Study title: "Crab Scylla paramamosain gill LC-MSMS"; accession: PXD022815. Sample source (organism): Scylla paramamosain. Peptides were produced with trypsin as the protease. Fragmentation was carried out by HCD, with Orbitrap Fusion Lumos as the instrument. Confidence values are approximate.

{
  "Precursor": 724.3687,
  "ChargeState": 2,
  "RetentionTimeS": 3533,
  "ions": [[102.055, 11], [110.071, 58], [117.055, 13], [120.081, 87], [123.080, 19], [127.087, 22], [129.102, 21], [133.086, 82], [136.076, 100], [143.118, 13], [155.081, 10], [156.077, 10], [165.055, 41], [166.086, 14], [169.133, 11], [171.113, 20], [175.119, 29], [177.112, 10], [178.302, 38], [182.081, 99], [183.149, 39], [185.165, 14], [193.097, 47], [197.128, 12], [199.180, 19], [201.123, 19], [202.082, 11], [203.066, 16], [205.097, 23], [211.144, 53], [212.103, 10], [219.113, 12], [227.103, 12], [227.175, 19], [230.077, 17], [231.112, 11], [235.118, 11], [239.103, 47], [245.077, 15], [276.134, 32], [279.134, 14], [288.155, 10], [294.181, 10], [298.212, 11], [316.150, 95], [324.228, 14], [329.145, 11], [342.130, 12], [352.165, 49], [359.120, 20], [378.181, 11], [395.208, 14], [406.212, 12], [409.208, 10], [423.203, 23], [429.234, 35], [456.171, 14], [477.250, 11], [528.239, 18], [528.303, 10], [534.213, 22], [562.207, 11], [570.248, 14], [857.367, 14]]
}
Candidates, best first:
1. SDILVNDEPLIGY - very high, 99%
Modified residues: none | Theoretical neutral mass: 1446.7242 Da | Precursor error: -1.0 ppm | Bonds covered: 6 of 12 | Observed mass: 1446.723 Da | Cleavage: one end was not made by the enzyme | Residues the ladder does not order: S1-D2, N6-I11
Annotation:
imm. Y	136.076
y1	182.081
b3	316.150
y2	239.103
b4	429.234
internal-NDE	359.120
b2	203.066
internal-PLI	324.228
internal-NDEP	456.171
internal-DEP	342.130
internal-VND	329.145
imm. E	102.055
b5	528.303
a3	288.155